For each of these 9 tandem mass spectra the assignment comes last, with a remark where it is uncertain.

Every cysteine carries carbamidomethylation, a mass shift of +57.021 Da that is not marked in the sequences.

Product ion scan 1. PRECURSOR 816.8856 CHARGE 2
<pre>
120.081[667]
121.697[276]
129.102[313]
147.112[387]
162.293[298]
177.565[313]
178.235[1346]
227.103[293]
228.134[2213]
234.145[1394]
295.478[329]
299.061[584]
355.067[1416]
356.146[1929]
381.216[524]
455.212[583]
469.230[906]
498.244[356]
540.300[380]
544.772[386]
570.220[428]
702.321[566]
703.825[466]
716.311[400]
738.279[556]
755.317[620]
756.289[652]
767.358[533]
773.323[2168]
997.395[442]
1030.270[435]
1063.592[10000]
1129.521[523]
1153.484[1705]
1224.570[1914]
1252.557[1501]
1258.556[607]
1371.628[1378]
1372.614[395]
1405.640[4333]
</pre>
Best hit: VQFENNNEVGVFSK + a sodium ion in place of a proton (+21.982 Da) (site open)
Reliability: 0.90
Other contenders: none
Peaks accounted for:
- 120.08: F immonium
- 129.10: y1-H2O
- 147.11: y1
- 228.13: b2
- 234.15: y2
- 381.22: y3
- 767.36: y13++
- 997.40: b8
- 1129.52: y10
- 1153.48: b10
- 1224.57: a11
- 1252.56: b11
- 1258.56: y11
- 1405.64: y12

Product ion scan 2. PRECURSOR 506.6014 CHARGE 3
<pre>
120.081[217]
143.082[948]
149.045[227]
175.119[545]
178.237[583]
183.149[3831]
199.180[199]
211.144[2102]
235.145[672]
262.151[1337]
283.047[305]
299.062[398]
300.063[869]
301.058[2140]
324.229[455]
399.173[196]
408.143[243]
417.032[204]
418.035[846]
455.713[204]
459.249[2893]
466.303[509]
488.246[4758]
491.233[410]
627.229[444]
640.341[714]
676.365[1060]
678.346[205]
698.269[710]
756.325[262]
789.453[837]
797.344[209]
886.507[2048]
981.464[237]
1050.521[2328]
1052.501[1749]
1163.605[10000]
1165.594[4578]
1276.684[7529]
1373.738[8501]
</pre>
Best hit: AAPLLAALVADPESR, carrying an aluminium ion in place of three protons (+23.958 Da) at an undetermined site
Reliability: 0.90
Other contenders: none
Peaks accounted for:
- 143.08: b2
- 175.12: y1
- 262.15: y2
- 324.23: PLL internal
- 399.17: y7++
- 455.71: y8++
- 466.30: b5
- 488.25: y4
- 491.23: y9++
- 627.23: y5
- 698.27: y6
- 797.34: y7
- 981.46: y9
- 1052.50: y10

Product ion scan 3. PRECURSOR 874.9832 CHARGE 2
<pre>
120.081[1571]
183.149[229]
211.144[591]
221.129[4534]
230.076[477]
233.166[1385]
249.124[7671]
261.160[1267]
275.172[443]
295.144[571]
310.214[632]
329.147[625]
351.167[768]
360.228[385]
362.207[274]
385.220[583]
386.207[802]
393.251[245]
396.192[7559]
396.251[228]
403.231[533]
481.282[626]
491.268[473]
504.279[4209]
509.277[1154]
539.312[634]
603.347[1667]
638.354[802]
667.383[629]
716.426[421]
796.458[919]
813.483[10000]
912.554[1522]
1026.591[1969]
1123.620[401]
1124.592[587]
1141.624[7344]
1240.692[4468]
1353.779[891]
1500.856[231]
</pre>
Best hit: TFFLVN[+0.9840]NVPLVTQQK
Reliability: 0.98
Other contenders: none
Taxon: Trichoplusia ni
Peaks accounted for:
- 120.08: F immonium
- 183.15: PL-CO internal
- 211.14: PL internal
- 221.13: a2
- 230.08: N[+0.9840]N internal
- 233.17: FL-CO internal
- 249.12: b2
- 261.16: FL internal
- 275.17: y2
- 295.14: FF internal
- 310.21: VPL internal
- 329.15: VN[+0.9840]N internal
- 360.23: FLV internal
- 385.22: y3-H2O
- 386.21: y3-NH3
- 396.19: b3
- 403.23: y3
- 481.28: a4
- 491.27: b4-H2O
- 504.28: y4
- 509.28: b4
- 603.35: y5
- 667.38: PLVTQQ internal
- 716.43: y6
- 796.46: y7-NH3
- 813.48: y7
- 912.55: y8
- 1026.59: y9
- 1123.62: y10-H2O
- 1124.59: y10-NH3
- 1141.62: y10
- 1240.69: y11
- 1353.78: y12
- 1500.86: y13

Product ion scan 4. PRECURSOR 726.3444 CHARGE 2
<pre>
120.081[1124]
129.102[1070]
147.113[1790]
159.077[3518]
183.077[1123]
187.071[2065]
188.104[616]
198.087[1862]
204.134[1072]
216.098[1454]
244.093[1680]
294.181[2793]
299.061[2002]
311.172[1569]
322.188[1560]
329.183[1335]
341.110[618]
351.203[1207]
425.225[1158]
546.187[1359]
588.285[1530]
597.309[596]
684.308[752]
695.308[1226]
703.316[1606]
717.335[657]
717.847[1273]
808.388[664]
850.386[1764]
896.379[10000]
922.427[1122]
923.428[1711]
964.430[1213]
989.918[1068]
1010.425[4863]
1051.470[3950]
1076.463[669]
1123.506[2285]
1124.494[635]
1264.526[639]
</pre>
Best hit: QSIINPDW[+31.9898]DFGK
Reliability: 0.85
Other contenders: none
Peaks accounted for:
- 120.08: F immonium
- 129.10: y1-H2O
- 147.11: y1
- 188.10: a2
- 198.09: b2-H2O
- 204.13: y2
- 216.10: b2
- 311.17: b3-H2O
- 329.18: b3
- 351.20: y3
- 546.19: PDW[+31.9898]D internal
- 717.34: prec-H2O++
- 896.38: y7
- 1010.43: y8
- 1123.51: y9

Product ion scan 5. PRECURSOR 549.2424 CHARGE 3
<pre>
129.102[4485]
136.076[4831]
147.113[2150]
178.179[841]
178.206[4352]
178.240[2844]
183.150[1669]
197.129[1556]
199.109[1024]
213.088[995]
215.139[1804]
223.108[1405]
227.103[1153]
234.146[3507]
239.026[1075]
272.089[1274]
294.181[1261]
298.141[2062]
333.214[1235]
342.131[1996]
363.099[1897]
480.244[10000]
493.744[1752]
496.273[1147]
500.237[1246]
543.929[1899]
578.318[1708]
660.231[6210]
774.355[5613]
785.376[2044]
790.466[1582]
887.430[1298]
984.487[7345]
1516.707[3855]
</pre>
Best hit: SCDPEAPLMM[+15.9949]YVSK as its M+2 isotope
Reliability: 0.70
Other contenders: SCDPEAPLM[+15.9949]MYVSK as its M+2 isotope, probability 0.25
The site of the modification is ambiguous.
Peaks accounted for under the best match:
- 129.10: y1-H2O
- 136.08: Y immonium
- 147.11: y1
- 234.15: y2
- 298.14: PEA internal
- 333.21: y3
- 342.13: DPE internal
- 363.10: b3
- 496.27: y4
- 660.23: b6
- 774.36: y6
- 887.43: y7
- 984.49: y8

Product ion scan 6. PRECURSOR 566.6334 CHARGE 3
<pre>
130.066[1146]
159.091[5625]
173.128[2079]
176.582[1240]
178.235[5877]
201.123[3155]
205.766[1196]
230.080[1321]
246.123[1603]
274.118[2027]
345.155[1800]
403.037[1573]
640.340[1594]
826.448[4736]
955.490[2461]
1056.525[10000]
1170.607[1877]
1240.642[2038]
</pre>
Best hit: ISWAALTESVQN[+0.9840]HIK
Reliability: 0.75
Other contenders: ISWAALTESVQ[+0.9840]NHIK, probability 0.15
The site of the modification is ambiguous.
Taxon: Trichoplusia ni
Peaks accounted for under the best match:
- 159.09: W immonium
- 173.13: a2
- 201.12: b2
- 246.12: SW-CO internal
- 274.12: SW internal
- 345.16: SWA internal
- 640.34: y5
- 826.45: y7
- 955.49: y8
- 1056.53: y9
- 1240.64: y11

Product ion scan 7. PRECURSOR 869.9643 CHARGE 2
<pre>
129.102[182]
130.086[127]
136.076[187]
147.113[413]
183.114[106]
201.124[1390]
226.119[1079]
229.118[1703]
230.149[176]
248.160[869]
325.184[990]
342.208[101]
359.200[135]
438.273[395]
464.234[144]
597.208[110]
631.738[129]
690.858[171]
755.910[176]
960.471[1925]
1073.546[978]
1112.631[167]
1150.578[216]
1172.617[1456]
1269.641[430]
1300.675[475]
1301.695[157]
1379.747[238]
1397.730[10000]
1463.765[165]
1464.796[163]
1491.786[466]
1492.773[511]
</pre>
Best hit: no peptide assigned

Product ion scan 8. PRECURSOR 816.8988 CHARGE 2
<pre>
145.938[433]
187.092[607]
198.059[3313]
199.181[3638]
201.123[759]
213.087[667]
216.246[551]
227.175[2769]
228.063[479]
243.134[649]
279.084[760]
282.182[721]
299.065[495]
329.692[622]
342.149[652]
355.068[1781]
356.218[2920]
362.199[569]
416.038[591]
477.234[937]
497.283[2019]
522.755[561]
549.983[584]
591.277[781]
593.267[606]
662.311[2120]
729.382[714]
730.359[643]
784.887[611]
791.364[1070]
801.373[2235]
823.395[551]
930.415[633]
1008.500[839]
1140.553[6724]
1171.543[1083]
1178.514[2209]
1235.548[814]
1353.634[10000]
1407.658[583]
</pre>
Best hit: ILEVMQQEANN[+0.9840]TNK
Reliability: 0.80
Other contenders: ILEVMQQEANNTN[+0.9840]K, probability 0.10
The site of the modification is ambiguous.
Peaks accounted for under the best match:
- 199.18: a2
- 227.18: b2
- 356.22: b3
- 362.20: y3
- 477.23: y4
- 591.28: y5
- 662.31: y6
- 791.36: y7
- 1178.51: y10

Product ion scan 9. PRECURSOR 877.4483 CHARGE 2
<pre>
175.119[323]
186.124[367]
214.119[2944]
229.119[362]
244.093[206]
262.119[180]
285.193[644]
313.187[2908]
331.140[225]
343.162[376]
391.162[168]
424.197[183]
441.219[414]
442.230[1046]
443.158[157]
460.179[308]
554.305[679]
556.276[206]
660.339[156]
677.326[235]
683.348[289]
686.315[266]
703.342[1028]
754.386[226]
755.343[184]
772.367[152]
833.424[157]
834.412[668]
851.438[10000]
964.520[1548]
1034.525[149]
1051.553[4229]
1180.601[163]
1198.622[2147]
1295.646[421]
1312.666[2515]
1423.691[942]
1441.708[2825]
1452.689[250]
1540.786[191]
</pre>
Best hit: [+43.0058]-GLVENFSIPAELHER
Reliability: 0.85
Other contenders: none
Taxon: Trichoplusia ni
Peaks accounted for:
- 175.12: y1
- 186.12: a2
- 214.12: b2
- 229.12: VE internal
- 244.09: EN internal
- 262.12: NF internal
- 285.19: a3
- 313.19: b3
- 343.16: VEN internal
- 391.16: ENF internal
- 424.20: y3-NH3
- 441.22: y3
- 442.23: b4
- 554.31: y4
- 556.28: b5
- 677.33: PAELHE internal
- 683.35: y5
- 686.32: b6-NH3
- 703.34: b6
- 754.39: y6
- 772.37: b7-H2O
- 833.42: y7-H2O
- 834.41: y7-NH3
- 851.44: y7
- 964.52: y8
- 1034.53: y9-NH3
- 1051.55: y9
- 1180.60: y10-H2O
- 1198.62: y10
- 1312.67: y11
- 1423.69: y12-H2O
- 1441.71: y12
- 1540.79: y13

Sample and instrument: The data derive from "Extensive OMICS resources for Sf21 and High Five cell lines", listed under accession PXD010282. Species listed for the study: Spodoptera frugiperda and Trichoplusia ni. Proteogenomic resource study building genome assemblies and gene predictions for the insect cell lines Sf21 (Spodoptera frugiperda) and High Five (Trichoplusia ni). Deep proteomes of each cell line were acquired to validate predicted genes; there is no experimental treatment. Protease for the digest: trypsin. The software merged each recognised isotope cluster into one peak at charge 1.